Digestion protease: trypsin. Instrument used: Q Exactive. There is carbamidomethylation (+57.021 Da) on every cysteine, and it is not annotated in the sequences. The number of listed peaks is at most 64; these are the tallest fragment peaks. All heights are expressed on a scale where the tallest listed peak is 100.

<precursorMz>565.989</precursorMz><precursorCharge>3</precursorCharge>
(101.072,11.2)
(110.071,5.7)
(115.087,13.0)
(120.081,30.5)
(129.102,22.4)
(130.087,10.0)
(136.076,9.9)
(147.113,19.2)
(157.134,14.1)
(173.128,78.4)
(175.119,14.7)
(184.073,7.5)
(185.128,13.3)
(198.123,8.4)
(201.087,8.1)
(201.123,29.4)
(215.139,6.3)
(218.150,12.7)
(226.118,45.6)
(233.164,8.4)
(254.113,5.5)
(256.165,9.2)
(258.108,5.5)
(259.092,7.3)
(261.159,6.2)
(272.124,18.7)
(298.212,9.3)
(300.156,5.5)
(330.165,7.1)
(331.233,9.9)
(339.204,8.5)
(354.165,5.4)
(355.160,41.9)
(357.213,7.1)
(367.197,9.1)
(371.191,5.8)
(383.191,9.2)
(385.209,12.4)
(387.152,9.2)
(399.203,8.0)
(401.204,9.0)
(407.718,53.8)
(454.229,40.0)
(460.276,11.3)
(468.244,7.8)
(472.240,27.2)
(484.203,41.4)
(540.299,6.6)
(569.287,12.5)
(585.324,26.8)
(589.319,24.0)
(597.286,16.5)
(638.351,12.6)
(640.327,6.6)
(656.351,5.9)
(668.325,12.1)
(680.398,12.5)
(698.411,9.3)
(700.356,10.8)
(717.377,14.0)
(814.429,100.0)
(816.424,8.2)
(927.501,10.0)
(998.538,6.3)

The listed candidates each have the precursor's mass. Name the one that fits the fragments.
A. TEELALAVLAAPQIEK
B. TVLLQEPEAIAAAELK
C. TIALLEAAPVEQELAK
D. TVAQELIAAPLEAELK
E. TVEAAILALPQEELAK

Select E (TVEAAILALPQEELAK). Ion types: b and y; matched: 1 for A, 3 for B, 6 for C, 4 for D and 14 for E.

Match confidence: 99%
Matched peaks: 147.113 -> y1, 218.150 -> y2, 331.233 -> y3, 460.276 -> y4, 589.319 -> y5, 717.377 -> y6, 814.429 -> y7, 407.718 -> y7 2+, 201.123 -> b2, 330.165 -> b3, 401.204 -> b4, 472.240 -> b5, 585.324 -> b6, 698.411 -> b7, 129.102 -> y1-H2O, 130.087 -> y1-NH3, 700.356 -> y6-NH3, 399.203 -> y7-NH3 2+, 383.191 -> b4-H2O, 454.229 -> b5-H2O, 680.398 -> b7-H2O, 173.128 -> a2, 157.134 -> int. AI-CO, 185.128 -> int. AI, 198.123 -> int. PQ-CO, 201.087 -> int. EA, 226.118 -> int. PQ, 254.113 -> int. EAA-H2O, 256.165 -> int. AAI, 258.108 -> int. QE, 259.092 -> int. EE, 272.124 -> int. EAA, 298.212 -> int. AIL, 300.156 -> int. VEA, 339.204 -> int. LPQ, 355.160 -> int. PQE, 371.191 -> int. VEAA, 385.209 -> int. EAAI, 387.152 -> int. QEE, 468.244 -> int. LPQE, 484.203 -> int. PQEE, 597.286 -> int. PQEEL, 668.325 -> int. PQEELA, 101.072 -> immonium Q